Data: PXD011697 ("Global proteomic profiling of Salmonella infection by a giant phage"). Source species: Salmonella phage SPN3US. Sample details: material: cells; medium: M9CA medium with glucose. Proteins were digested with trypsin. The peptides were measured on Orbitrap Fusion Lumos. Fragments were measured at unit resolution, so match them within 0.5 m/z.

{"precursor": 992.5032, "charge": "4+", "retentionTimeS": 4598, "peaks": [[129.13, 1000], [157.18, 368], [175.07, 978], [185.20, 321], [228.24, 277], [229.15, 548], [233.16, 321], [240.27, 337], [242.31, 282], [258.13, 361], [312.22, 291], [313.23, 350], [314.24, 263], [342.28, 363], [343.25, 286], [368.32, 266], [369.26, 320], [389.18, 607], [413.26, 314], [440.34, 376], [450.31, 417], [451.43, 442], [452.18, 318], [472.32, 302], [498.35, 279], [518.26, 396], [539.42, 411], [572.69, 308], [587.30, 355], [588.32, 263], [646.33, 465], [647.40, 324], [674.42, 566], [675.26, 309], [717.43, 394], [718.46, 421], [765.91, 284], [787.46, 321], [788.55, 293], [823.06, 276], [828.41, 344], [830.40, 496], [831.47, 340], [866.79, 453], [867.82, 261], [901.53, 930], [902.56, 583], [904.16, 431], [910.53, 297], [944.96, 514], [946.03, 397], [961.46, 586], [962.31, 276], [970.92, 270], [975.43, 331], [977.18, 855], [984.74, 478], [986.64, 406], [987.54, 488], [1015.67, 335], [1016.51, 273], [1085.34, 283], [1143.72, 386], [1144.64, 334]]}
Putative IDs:
  KTSSLSILAIAGVEPYQEKPGEEYM[Oxidation]NEAQLSHFKR (0.90)
Modifications: oxidation on M25
Molecular formula: C175H276N46O57S
Error: +0.1 ppm
Intensity explained: 22%
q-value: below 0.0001
Ion assignments: y1 = 175.07, y3 = 450.31, b9^2+ = 451.43, y4 = 587.30, y5 = 674.42, y5 isotope = 675.26, b7 = 717.43, y6 = 787.46, b9 = 901.53, b9 isotope = 902.56, y8 = 986.64